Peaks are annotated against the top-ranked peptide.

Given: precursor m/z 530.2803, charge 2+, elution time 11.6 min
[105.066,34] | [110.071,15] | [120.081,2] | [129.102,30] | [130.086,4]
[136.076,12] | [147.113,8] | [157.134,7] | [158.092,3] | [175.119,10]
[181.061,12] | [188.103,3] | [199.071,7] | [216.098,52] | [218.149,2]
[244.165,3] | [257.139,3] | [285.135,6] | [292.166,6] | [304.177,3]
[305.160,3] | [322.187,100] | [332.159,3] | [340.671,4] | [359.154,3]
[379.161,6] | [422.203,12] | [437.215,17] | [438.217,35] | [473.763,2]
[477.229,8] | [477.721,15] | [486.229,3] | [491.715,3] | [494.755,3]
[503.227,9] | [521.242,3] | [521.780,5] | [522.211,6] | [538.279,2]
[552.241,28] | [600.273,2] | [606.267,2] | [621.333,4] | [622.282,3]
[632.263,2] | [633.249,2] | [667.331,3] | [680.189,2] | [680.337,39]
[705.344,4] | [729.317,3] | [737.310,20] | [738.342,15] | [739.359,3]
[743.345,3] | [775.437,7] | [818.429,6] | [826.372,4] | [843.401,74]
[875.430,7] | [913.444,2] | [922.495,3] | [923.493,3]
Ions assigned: 147.113 = y1 +K, 538.279 = y4 +VYE, 667.331 = y5 +E, 875.430 = y7 +HA, 438.217 = y7++, 494.755 = y8++ +I, 322.187 = b3 +AIH, 621.333 = b6 +AEV, 913.444 = b8 +YE, 129.102 = y1-H2O, 130.086 = y1-NH3, 304.177 = b3-H2O, 157.134 = a2, 110.071 = H immonium, 136.076 = Y immonium
Peptide matches:
1) AIHAEVYEK | 0.99
Modified residues: none; Chemical formula: C48H74N12O15; Theoretical neutral mass: 1058.5397 Da; Share of listed intensity explained: 33%; Cleavages seen: 7 of 8; Observed mass: 1058.546 Da; Order not fixed by the main ion series: Y7-E8
Likely co-fragmented peptide: SQYKDDFR [z=2] - 175.119 = y1, 216.098 = b2, 379.161 = b3, 437.215 = y3, 552.241 = y4, 622.282 = b5, 680.337 = y5, 737.310 = b6, 843.401 = y6

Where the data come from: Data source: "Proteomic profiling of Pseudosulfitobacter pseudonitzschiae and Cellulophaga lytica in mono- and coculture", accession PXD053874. Organisms in this study: Cellulophaga lytica and Pseudosulfitobacter pseudonitzschiae. Conditions of this sample: material: cells from agar colonies; medium: RMAR agar (1.2% agar). The protein sample was treated with trypsin for digestion. Fragment spectra were generated by HCD and measured on Orbitrap Exploris 480.